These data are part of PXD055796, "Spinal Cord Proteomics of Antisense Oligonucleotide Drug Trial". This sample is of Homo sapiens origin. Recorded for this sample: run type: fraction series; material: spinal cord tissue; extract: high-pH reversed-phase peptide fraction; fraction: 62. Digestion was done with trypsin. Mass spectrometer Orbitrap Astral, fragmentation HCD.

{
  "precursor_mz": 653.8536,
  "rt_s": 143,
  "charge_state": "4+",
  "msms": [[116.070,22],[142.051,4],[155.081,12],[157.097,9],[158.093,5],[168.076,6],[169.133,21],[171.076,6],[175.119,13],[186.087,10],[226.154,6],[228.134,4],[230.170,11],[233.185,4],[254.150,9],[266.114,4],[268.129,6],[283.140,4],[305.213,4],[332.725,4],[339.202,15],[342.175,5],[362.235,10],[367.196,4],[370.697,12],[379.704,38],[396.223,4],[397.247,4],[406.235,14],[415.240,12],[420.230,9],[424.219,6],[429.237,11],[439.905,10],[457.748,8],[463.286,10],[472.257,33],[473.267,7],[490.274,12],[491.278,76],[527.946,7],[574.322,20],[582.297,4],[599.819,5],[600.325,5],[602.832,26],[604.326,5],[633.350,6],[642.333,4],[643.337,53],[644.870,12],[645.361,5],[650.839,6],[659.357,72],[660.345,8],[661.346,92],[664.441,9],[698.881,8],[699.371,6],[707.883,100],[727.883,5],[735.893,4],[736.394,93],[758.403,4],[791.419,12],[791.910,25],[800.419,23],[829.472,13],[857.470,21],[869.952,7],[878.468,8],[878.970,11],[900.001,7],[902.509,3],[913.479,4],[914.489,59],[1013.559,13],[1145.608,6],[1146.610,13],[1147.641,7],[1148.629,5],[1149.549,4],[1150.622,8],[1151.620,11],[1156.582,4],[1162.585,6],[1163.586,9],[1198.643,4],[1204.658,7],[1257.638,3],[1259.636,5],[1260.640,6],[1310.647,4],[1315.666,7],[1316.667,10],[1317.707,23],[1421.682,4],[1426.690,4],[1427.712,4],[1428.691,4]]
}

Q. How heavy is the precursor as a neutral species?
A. First m/z − 1.00728, then × 4: 2611.385 Da.

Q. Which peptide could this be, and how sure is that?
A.
1) (+304.21)-GEP(+15.99)GPVGVQGPP(+15.99)GPAGEEGK(+304.21)R (prob. 90%)

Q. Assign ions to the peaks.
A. y11++ (707.883), y12++ (736.394), b4 (661.346), b2 (491.278), y10++ (659.357), b7 (914.489), b4-H2O (643.337), y11+++ (472.257), y9++ (602.832), y13-NH3++ (791.910), y13++ (800.419), y10 (1317.707), b6 (857.470), y8++ (574.322), a6 (829.472), y1 (175.119), b8 (1013.559), y6++ (490.274), internal-GP (155.081), y13-H2O++ (791.419), y15++ 13C (878.970), a2 (463.286), y10+++ (439.905), b1 (362.235), internal-QG (186.087), internal-VG (157.097), y3 (664.441), internal-GPV (254.150), y15++ (878.468), y11-H2O++ (698.881), y15-NH3++ (869.952), y8 (1147.641), y9 (1204.658), b2-H2O (473.267), internal-P(+15.99)GP (268.129), y11-NH3++ (699.371), a4 (633.350), y10-NH3++ (650.839), internal-P(+15.99)G (171.076), internal-P(+15.99)GPVG (424.219), y1-NH3 (158.093), internal-GVQG (342.175), y12-NH3++ (727.883), b3 (604.326), internal-QGP (283.140), y4++ (397.247), internal-VQ (228.134), b10 (1198.643), whole tag (305.213), y3++ (332.725), internal-P(+15.99)GPV (367.196), b5 (758.403)